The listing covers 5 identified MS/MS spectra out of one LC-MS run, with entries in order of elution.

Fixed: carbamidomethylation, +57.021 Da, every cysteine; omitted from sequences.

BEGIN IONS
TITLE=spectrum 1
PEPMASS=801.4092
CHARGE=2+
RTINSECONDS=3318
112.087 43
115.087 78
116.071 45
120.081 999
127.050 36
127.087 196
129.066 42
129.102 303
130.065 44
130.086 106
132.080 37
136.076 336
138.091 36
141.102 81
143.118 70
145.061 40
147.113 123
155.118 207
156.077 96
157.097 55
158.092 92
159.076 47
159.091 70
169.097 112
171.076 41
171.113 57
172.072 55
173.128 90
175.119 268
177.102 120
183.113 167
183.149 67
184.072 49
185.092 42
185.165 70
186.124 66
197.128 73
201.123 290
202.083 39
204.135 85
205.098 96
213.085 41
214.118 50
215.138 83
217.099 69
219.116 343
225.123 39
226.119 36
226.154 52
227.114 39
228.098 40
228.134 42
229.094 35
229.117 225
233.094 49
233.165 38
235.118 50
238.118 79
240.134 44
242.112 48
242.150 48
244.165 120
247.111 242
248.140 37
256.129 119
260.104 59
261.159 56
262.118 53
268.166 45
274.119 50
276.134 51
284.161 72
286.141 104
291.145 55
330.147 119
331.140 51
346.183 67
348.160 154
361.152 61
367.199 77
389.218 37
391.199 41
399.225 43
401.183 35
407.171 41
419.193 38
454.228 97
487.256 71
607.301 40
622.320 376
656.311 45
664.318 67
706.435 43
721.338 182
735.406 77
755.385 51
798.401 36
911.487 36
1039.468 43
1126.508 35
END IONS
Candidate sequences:
#1 M(+15.99)VTMQFILPASYGK, 0.99
Calculated mass: 1600.7993 Da
Explained intensity: 43%
Cleavages seen: 8 of 13
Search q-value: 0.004
Observed mass: 1600.804 Da
Residues whose order the peaks leave open: M1-V2, M4-I7, P9-A10
Interpreted peaks: 120.08 is immonium F; 129.10 is y1-18; 130.09 is y1-17; 136.08 is immonium Y; 147.11 is y1; 183.11 is b2-64; 186.12 is y2-18; 204.14 is y2; 219.12 is a2; 238.12 is int PAS-18; 247.11 is b2; 256.13 is int PAS; 284.16 is b3-64; 330.15 is b3-18; 348.16 is b3; 361.15 is int TMQ; 367.20 is y3; 389.22 is int QFI; 419.19 is int PASY; 454.23 is y4; 622.32 is y6; 735.41 is y7

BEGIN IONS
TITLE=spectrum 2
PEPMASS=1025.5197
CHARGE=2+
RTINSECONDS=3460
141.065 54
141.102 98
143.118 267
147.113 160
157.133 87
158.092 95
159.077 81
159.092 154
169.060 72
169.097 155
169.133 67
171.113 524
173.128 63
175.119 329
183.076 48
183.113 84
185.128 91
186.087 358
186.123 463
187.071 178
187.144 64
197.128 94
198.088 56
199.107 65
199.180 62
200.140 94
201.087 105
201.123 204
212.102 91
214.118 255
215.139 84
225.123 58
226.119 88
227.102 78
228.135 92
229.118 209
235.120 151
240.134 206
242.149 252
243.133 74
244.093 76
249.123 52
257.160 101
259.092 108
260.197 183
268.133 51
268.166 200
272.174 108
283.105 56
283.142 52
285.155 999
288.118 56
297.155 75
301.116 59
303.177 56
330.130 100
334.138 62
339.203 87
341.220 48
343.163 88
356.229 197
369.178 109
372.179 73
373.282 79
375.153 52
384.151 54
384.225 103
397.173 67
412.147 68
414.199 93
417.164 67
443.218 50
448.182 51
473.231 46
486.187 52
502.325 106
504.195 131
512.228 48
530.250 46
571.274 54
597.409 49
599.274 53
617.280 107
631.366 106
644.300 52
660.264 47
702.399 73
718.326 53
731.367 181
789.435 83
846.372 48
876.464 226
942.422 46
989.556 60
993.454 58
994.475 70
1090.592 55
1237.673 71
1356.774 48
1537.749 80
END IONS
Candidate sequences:
#1 VANVEGGGEFTISSAEEIIK, 0.99
Calculated mass: 2049.0266 Da
Explained intensity: 37%
Cleavages seen: 15 of 19
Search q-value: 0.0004
Observed mass: 2049.025 Da
Residues whose order the peaks leave open: V1-A2, G6-E9
Interpreted peaks: 143.12 is a2; 147.11 is y1; 171.11 is b2; 244.09 is int EGG; 257.16 is a3; 260.20 is y2; 268.13 is b3-17; 285.16 is b3; 288.12 is int SAE; 301.12 is int EGGG; 330.13 is int AEE; 334.14 is int GEF; 343.16 is int NVE; 356.23 is a4; 372.18 is int EEI; 373.28 is y3; 375.15 is int SSAE; 384.23 is b4; 414.20 is int ANVE; 417.16 is int SAEE; 502.33 is y4; 631.37 is y5; 702.40 is y6; 789.44 is y7; 876.46 is y8; 942.42 is b10-18; 989.56 is y9; 1090.59 is y10; 1237.67 is y11; 1537.75 is y15

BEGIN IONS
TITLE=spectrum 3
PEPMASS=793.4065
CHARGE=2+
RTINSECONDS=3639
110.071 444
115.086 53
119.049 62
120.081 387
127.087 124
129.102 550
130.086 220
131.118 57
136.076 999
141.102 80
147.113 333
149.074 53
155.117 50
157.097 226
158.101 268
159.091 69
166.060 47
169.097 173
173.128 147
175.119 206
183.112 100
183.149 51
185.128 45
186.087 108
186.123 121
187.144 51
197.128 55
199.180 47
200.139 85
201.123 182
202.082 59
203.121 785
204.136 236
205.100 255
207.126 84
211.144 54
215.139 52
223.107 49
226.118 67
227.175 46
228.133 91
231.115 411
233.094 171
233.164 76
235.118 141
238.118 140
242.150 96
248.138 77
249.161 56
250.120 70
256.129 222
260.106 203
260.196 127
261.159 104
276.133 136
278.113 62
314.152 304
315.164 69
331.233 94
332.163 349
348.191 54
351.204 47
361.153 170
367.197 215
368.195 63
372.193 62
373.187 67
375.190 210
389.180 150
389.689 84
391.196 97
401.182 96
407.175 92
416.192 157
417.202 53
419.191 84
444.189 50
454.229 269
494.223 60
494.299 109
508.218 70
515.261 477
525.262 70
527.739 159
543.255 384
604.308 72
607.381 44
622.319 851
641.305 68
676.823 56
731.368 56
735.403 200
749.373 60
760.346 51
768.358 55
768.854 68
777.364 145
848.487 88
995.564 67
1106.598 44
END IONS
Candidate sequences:
#1 MVTMQFILPASYGK, 0.99
Calculated mass: 1584.8044 Da
Explained intensity: 48%
Cleavages seen: 11 of 13
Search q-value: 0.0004
Observed mass: 1584.798 Da
Residues whose order the peaks leave open: M1-V2, M4-Q5
Interpreted peaks: 120.08 is immonium F; 129.10 is y1-18; 130.09 is y1-17; 136.08 is immonium Y; 147.11 is y1; 186.12 is y2-18; 203.12 is a2; 204.14 is y2; 231.12 is b2; 238.12 is int PAS-18; 256.13 is int PAS; 314.15 is b3-18; 332.16 is b3; 361.15 is int TMQ; 367.20 is y3; 407.18 is int MQF; 419.19 is int PASY; 454.23 is y4; 508.22 is int TMQF; 525.26 is y5; 604.31 is y6-18; 622.32 is y6; 735.40 is y7; 848.49 is y8; 995.56 is y9

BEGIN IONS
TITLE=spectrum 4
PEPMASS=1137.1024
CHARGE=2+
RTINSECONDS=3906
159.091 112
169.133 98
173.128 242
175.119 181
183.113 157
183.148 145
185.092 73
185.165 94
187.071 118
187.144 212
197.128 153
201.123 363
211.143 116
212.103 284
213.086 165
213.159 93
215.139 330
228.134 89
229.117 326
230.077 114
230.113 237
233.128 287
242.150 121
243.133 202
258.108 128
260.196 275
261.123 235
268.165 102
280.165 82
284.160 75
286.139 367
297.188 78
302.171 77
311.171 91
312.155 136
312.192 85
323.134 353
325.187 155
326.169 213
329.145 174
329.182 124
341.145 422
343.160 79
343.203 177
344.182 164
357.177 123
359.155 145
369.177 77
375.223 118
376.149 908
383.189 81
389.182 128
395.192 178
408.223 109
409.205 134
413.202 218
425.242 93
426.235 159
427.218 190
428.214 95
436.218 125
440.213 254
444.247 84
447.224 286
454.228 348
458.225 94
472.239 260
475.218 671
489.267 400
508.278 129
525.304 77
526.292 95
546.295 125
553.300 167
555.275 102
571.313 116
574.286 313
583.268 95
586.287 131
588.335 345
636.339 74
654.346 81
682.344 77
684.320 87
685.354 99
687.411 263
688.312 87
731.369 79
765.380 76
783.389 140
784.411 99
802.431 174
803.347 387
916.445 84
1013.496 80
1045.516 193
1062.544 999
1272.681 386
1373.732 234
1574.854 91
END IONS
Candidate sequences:
#1 VEGATLETVTPIPYDVVNDLK, 0.99
Calculated mass: 2272.1838 Da
Explained intensity: 52%
Cleavages seen: 14 of 20
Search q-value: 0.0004
Observed mass: 2272.190 Da
Residues whose order the peaks leave open: V1-E2, E7-V9, P11-I12, P13-Y14, L20-K21
Interpreted peaks: 201.12 is a2; 212.10 is int GAT-18; 229.12 is b2; 230.11 is int GAT; 258.11 is int EGA; 260.20 is y2; 284.16 is int TVT-18; 286.14 is b3; 302.17 is int TVT; 312.19 is int TPI; 326.17 is int TLE-18; 329.15 is int VND; 329.18 is a4; 343.16 is int NDL; 344.18 is int TLE; 357.18 is b4; 359.16 is int EGAT; 375.22 is y3; 376.15 is int PYD; 428.21 is int DVVN; 440.21 is b5-18; 458.23 is b5; 472.24 is y4-17; 475.22 is int PYDV; 489.27 is y4; 553.30 is b6-18; 571.31 is b6; 574.29 is int PYDVV; 586.29 is int PIPYD; 588.34 is y5; 682.34 is b7-18; 685.35 is int PIPYDV; 687.41 is y6; 783.39 is b8-18; 802.43 is y7; 1045.52 is y9-17; 1062.54 is y9; 1272.68 is y11; 1373.73 is y12

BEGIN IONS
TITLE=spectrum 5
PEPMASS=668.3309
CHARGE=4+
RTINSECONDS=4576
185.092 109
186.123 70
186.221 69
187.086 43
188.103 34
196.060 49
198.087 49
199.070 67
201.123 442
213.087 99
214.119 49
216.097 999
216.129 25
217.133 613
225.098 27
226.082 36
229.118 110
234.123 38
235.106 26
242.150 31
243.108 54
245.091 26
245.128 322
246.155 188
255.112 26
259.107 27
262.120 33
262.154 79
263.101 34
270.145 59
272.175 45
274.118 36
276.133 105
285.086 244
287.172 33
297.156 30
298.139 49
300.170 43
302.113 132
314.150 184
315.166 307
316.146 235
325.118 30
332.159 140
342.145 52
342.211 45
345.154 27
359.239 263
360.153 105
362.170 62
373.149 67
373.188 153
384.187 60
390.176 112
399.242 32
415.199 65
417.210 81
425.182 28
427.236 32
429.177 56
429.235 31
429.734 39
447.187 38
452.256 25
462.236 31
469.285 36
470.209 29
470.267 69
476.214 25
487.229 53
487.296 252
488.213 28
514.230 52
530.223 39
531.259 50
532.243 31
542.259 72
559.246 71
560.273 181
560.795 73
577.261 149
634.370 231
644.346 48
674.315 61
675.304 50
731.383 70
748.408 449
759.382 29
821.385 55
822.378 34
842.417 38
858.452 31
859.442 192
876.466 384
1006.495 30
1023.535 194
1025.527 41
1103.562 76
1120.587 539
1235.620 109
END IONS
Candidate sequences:
#1 TNVFDPFSLDLWDPFQNFQLAR, 0.99
Calculated mass: 2669.2914 Da
Explained intensity: 82%
Cleavages seen: 15 of 21
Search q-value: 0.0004
Observed mass: 2669.294 Da
Residues whose order the peaks leave open: T1-N2, S8-W12, A21-R22
Interpreted peaks: 185.09 is int DP-28; 186.12 is int NV-28; 188.10 is a2; 198.09 is b2-18; 199.07 is b2-17; 201.12 is int SL; 213.09 is int DP; 214.12 is int NV; 216.10 is b2; 217.13 is int PF-28; 229.12 is int LD; 234.12 is int NF-28; 235.11 is int FS; 242.15 is int QL; 243.11 is int QN; 245.13 is int PF; 246.16 is y2; 262.12 is int NF; 263.10 is int FD; 272.18 is int LW-28; 274.12 is int WD-28; 276.13 is int FQ; 287.17 is a3; 297.16 is b3-18; 298.14 is b3-17; 300.17 is int LW; 302.11 is int WD; 314.15 is int PFS-18; 315.17 is b3; 332.16 is int PFS; 342.21 is y3-17; 359.24 is y3; 360.15 is int FDP; 362.17 is int VFD; 373.19 is int PFQ; 390.18 is int FQN; 415.20 is int DLW; 429.24 is int SLDL; 447.19 is int DPFS; 462.24 is b4; 469.29 is y4-18; 470.27 is y4-17; 476.21 is int NVFD; 487.23 is int PFQN; 487.30 is y4; 488.21 is int DPFQ; 530.22 is int DLWD; 559.25 is b5-18; 560.27 is int PFSLD; 560.80 is y9^2; 577.26 is b5; 634.37 is y5; 674.32 is b6; 731.38 is y6-17; 748.41 is y6; 759.38 is y12-17^2; 821.39 is b7; 859.44 is y7-17; 876.47 is y7; 1023.54 is y8; 1103.56 is y9-17; 1120.59 is y9; 1235.62 is y10

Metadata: Cleaved with trypsin. Acquired with HCD fragmentation.